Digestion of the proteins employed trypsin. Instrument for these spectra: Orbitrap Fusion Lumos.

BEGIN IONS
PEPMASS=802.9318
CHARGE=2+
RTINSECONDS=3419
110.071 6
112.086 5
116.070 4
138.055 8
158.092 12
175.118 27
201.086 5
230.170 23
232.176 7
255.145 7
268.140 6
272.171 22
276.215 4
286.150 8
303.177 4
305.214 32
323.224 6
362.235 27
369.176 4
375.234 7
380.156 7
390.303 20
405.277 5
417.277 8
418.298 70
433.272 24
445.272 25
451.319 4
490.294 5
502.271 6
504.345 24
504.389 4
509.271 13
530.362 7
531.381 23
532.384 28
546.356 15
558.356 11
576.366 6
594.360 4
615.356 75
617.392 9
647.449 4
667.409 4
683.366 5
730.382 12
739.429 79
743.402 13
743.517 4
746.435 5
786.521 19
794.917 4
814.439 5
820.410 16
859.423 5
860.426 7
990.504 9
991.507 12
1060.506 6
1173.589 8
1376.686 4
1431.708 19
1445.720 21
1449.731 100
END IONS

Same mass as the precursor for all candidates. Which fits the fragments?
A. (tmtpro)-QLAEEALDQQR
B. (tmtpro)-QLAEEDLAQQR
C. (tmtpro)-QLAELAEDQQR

(tmtpro)-QLAEEDLAQQR, listed as B. In terms of matched b and y ions, the counts are 8 for A, 11 for B and 7 for C.

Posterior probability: 0.99
Fragment assignments: 615.36 [y5], 305.21 [tag ion], 175.12 [y1], 433.27 [b1], 546.36 [b2], 158.09 [y1-NH3], 730.38 [y6], 990.50 [b6], 617.39 [b3], 286.15 [y2-NH3], 502.27 [y4], 746.44 [b4], 859.42 [y7], 405.28 [a1], 112.09 [imm(R-NH3)], 303.18 [y2]